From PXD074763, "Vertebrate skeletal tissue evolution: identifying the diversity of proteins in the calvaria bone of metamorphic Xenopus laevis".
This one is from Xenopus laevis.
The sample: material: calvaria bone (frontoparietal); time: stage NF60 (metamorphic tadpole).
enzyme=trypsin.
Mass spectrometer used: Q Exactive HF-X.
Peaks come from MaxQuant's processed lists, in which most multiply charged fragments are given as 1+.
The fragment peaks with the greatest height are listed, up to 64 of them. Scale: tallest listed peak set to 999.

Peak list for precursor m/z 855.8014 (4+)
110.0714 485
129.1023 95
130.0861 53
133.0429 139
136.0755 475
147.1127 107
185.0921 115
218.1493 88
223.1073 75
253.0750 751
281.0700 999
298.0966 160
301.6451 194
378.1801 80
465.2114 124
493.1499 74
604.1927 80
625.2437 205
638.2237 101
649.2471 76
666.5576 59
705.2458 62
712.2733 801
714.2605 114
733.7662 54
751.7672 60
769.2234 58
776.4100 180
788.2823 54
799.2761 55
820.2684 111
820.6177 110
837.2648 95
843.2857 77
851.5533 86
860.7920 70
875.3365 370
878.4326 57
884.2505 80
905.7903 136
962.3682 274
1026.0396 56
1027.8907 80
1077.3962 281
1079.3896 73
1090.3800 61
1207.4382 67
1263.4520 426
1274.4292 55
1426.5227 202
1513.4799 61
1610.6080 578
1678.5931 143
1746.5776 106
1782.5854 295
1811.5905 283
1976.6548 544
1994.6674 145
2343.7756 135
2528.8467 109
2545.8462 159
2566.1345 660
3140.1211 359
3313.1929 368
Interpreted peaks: 147.1127 -> y1 +K, 218.1493 -> y2 +A, 378.1801 -> y3 +C(+57.02), 465.2114 -> y4 +S, 625.2437 -> y5 +C(+57.02), 712.2733 -> y6 +S, 875.3365 -> y7 +Y, 962.3682 -> y8 +S, 1077.3962 -> y9 +D, 1263.4520 -> y11 +GE, 1426.5227 -> y12 +Y, 1610.6080 -> y14 +PS, 1027.8907 -> y17^2 +FC(+57.02)H, 3140.1211 -> y26, 281.0700 -> b2 +C(+39.99)H, 493.1499 -> b4 +PD, 769.2234 -> b6 +M(+15.99)E, 884.2505 -> b7 +D, 1513.4799 -> b12, 837.2648 -> b13^2 +C(+57.02), 905.7903 -> b14^2 +H, 604.1927 -> b14^3, 1994.6674 -> b16 +PS, 2343.7756 -> b19 +YGE, 820.2684 -> b20^3 +D, 2545.8462 -> b21 +S, 129.1023 -> y1-18, 130.0861 -> y1-17, 705.2458 -> y12-17^2, 1746.5776 -> b14-64, 1976.6548 -> b16-18, 2528.8467 -> b21-17, 253.0750 -> a2, 851.5533 -> precursor-17^4, 185.0921 -> internal-PS, 298.0966 -> internal-C(+57.02)H, 649.2471 -> internal-PSYGED, 110.0714 -> H immonium, 133.0429 -> C(cam) immonium, 136.0755 -> Y immonium
Matches:
  C(+39.99)HPDM(+15.99)EDGC(+57.02)QHFC(+57.02)HPSYGEDSYSC(+57.02)SC(+57.02)AK, 70%